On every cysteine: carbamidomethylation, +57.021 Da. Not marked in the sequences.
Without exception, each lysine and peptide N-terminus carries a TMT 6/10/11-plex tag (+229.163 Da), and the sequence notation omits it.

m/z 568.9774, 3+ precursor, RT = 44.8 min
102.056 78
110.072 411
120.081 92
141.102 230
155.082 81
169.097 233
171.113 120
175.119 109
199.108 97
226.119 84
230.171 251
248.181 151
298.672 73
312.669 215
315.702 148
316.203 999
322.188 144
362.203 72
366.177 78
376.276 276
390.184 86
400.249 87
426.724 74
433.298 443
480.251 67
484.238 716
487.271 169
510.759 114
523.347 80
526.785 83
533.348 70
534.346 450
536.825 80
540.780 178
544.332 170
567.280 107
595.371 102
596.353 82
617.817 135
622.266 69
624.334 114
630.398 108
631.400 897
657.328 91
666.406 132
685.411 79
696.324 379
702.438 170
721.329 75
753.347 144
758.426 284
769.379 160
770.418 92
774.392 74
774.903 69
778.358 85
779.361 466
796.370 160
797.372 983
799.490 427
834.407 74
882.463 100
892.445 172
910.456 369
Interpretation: AGATLDILVENM(+15.99)GR
Confidence in the match: more likely than not
Precursor neutral mass: 1703.910 Da
Peak identities:
* 102.056 = Imm-E
* 175.119 = y1+
* 230.171 = cleaved tag
* 622.266 = y5+
* 657.328 = y6-CH4SO+
* 721.329 = y6+
* 758.426 = b6+
* 770.418 = y7-CH4SO+
* 834.407 = y7+

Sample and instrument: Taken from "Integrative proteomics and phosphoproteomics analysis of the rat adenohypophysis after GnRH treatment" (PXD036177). Taxon: Rattus norvegicus. Sample conditions: material: adenohypophysis; multiplexed conditions: negative control and GnRH (gonadorelin) treated. The proteins were cleaved with trypsin. Tandem mass spectra were obtained on Q Exactive HF by means of HCD fragmentation.